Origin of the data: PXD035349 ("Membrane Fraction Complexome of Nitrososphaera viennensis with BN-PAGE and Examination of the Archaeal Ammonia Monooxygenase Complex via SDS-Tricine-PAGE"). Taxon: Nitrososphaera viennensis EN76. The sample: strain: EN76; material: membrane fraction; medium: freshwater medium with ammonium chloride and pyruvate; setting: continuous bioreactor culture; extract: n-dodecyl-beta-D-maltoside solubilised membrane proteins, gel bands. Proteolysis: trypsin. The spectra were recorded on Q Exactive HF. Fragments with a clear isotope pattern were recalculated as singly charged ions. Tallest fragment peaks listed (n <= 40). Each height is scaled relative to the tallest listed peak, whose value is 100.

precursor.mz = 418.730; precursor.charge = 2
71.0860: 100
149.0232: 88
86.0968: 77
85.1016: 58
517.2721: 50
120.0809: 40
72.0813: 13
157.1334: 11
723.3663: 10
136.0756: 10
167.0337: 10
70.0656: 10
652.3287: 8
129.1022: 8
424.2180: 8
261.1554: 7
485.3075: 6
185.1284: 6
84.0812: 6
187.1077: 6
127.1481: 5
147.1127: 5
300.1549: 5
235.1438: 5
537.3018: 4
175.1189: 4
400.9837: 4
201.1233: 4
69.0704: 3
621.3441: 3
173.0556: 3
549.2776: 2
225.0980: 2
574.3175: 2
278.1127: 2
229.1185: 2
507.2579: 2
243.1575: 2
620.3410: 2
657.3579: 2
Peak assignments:
mz,ion
147.1127,y1 +K
261.1554,y2 +N
424.2180,y3 +Y
537.3018,y4 +I
652.3287,y5 +D
723.3663,y6 +A
185.1284,b2 +IA
300.1549,b3 +D
129.1022,y1-H2O
157.1334,a2
84.0812,immonium K-NH3
86.0968,immonium L/I
136.0756,immonium Y
Interpretation: IADIYNK (high)
Formula: C38H61N9O12 | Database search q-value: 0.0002 | Protein: Late embryogenesis abundant protein LEA-2 subgroup domain-containing protein (NVIE_013120, A0A060HQV1) | Protein positions: 126-132